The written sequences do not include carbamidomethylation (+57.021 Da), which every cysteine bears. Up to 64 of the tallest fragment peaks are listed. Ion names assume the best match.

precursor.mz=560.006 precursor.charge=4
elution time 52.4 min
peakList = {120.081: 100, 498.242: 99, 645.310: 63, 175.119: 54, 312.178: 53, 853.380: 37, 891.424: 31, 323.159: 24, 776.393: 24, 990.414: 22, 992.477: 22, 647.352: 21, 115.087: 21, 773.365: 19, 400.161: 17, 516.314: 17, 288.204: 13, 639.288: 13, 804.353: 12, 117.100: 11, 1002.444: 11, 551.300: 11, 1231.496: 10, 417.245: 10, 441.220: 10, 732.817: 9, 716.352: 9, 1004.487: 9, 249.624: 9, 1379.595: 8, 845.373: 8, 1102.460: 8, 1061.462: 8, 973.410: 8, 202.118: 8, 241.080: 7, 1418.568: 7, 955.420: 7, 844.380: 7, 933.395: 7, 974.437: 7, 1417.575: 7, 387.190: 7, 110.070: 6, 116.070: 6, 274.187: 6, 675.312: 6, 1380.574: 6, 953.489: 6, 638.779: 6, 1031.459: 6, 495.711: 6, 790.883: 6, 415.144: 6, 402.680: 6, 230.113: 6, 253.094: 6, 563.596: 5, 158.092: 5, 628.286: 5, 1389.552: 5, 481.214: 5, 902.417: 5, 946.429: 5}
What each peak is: 120.081 [Imm-F] | 498.242 [y4] | 645.310 [y5] | 175.119 [y1] | 312.178 [y2] | 853.380 [y14 2+] | 323.159 [y5 2+] | 115.087 [a1] | 773.365 [y7] | 804.353 [int. PYREEE] | 441.220 [y3] | 732.817 [b12 2+] | 716.352 [y6] | 249.624 [y4 2+] | 955.420 [y16 2+] | 844.380 [y14-H2O 2+] | 387.190 [y7 2+] | 110.070 [Imm-H] | 675.312 [y17 3+] | 1031.459 [y9] | 158.092 [y1-NH3] | 628.286 [y5-NH3] | 481.214 [y4-NH3] | 902.417 [y8] | 946.429 [y16-H2O 2+]
Best hit: [Dimethyl]-NANGFPYREEEEGAFGEHR
Confidence in the match: good
Intensity explained: 59%
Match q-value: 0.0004
Protein match: Microtubule-associated protein 2 (Map2, P20357)
Position in protein: 44-62
Order not shown by the fragments: N1-A2, G4-F5, P6-E10

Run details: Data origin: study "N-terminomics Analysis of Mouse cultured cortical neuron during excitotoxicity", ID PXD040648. Sample origin: Mus musculus. Experimental condition: strain: C57BL/6; material: primary cortical neurons (embryonic, 7 days in vitro); medium: neurobasal medium with B27; extract: N-terminal peptide enrichment (TAILS); fraction: fraction 1. Protease for the digest: trypsin. Which instrument and fragmentation? LTQ Orbitrap and HCD.